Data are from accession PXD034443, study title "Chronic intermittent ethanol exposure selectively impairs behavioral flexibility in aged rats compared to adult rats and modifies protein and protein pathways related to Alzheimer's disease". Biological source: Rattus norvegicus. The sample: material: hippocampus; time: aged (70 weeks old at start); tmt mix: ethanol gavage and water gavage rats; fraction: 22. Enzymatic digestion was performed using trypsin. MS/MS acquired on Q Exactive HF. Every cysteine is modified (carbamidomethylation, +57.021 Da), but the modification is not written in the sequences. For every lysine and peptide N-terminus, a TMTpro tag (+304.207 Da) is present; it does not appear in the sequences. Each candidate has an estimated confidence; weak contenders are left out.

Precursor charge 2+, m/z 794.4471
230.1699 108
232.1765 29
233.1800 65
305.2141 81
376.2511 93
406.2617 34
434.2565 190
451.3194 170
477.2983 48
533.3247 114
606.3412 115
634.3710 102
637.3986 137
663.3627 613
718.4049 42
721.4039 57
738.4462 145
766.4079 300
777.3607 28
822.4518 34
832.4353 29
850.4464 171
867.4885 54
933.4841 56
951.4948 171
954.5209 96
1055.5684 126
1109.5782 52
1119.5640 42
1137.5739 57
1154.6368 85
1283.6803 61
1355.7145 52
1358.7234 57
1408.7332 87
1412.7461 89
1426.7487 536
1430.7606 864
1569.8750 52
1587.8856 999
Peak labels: y1 +K 451.3194; y2 +W 637.3986; y3 +T 738.4462; y4 +E 867.4885; y5 +S 954.5209; y6 +T 1055.5684; y7 +V 1154.6368; b1 +E 434.2565; b2 +V 533.3247; b3 +T 634.3710; b4 +S 721.4039; b5 +E 850.4464; b6 +T 951.4948; b7 +W 1137.5739; b5-H2O 832.4353; b6-H2O 933.4841; b7-H2O 1119.5640; a1 406.2617; a5 822.4518; a7 1109.5782; precursor 1587.8856; whole tag 305.2141
Proposed peptides: {"EVTSETWK": 0.99}
Modifications: only the fixed ones | Calculated mass: 1586.8801 Da | Precursor mass error: -0.3 ppm | From protein: Neural cell adhesion molecule 2 (Ncam2, A0ABK0LEM6) | Species: Rattus norvegicus | Order taken from the database: none